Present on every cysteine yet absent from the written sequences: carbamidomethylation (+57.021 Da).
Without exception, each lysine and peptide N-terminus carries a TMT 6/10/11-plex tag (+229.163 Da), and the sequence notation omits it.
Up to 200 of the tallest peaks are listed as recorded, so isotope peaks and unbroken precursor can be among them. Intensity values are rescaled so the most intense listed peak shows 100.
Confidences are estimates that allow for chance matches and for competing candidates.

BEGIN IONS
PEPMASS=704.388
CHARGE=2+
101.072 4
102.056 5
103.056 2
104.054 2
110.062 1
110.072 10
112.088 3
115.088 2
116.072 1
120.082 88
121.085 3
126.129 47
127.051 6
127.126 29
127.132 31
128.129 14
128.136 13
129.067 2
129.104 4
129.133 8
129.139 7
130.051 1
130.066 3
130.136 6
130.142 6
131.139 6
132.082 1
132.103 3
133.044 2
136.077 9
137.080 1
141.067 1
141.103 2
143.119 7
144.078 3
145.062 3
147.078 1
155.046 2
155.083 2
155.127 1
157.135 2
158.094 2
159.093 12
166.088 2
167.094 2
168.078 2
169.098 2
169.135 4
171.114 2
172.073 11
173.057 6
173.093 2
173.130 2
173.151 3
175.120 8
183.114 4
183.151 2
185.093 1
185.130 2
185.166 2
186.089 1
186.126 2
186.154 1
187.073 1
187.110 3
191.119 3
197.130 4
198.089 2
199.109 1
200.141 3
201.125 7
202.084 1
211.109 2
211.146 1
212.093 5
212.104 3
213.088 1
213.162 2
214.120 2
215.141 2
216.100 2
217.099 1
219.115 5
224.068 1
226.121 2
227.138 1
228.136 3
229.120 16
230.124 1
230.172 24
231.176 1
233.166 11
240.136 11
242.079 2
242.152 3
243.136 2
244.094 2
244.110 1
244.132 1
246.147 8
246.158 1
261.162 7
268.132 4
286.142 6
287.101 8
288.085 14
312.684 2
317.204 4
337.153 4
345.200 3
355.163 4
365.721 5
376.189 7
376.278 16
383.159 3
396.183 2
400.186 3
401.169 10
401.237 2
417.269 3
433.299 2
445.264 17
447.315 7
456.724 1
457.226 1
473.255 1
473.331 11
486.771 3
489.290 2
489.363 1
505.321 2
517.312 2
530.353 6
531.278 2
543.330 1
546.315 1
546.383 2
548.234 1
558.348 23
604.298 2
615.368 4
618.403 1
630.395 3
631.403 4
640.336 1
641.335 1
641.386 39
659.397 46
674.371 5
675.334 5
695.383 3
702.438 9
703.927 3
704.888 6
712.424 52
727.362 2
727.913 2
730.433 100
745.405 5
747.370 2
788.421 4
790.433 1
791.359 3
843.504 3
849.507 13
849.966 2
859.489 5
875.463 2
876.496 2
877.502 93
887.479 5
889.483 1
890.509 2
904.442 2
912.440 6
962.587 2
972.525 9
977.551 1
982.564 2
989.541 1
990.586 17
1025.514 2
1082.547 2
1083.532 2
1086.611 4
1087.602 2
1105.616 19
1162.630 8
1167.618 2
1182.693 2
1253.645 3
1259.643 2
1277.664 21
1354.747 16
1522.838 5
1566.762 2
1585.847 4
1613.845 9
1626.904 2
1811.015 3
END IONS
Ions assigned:
101.072  immonium Q
120.082  immonium F
121.085  immonium F isotope
126.129  reporter ion
127.126  reporter ion
127.132  reporter ion
128.129  reporter ion
128.136  reporter ion
129.133  reporter ion
129.139  reporter ion
130.136  reporter ion
130.142  reporter ion
131.139  reporter ion
132.103  y1
144.078  internal-GN-CO
145.062  internal-DG-CO
155.083  internal-TA-H2O
172.073  internal-GN
173.057  internal-DG
173.093  internal-TA
191.119  internal-AF-CO
197.130  internal-LT-H2O
215.141  internal-LT
219.115  internal-AF
228.136  y2-H2O
229.120  y2-NH3
230.124  y2-NH3 isotope
230.172  whole tag
231.176  whole tag isotope
233.166  internal-FL-CO
242.152  internal-QL
246.147  y2
261.162  internal-FL
286.142  y3-NH3
287.101  internal-DGN
317.204  b1
376.189  internal-FLD
400.186  y4-H2O
401.169  y4-NH3
417.269  a2
445.264  b2
530.353  a3
531.278  y5
558.348  b3
631.403  a4
641.386  b4-H2O
659.397  b4
695.383  precursor-H2O^2
702.438  a5
712.424  b5-H2O
730.433  b5
849.507  a6
859.489  b6-H2O
877.502  b6
962.587  a7
990.586  b7
1087.602  b8-H2O
1105.616  b8
1162.630  b9
1259.643  b10-NH3
Ranked matches:
1) SQLTAFLDGNL, secure, 99%
Mods: only the fixed ones | Elemental formula: C60[13C]4H103N14[15N]O20 | Monoisotopic mass: 1406.7608 Da | Bonds covered: 10 of 10 | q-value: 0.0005 | Protein match: Thioredoxin (trxA, Q0K932) | Species: Cupriavidus necator | Observed mass: 1406.761 Da

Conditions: Sample from Cupriavidus necator H16. Digestion protease: trypsin. The instrument in this experiment was Q Exactive. Charge deconvolution was applied to those fragments whose charge was readable.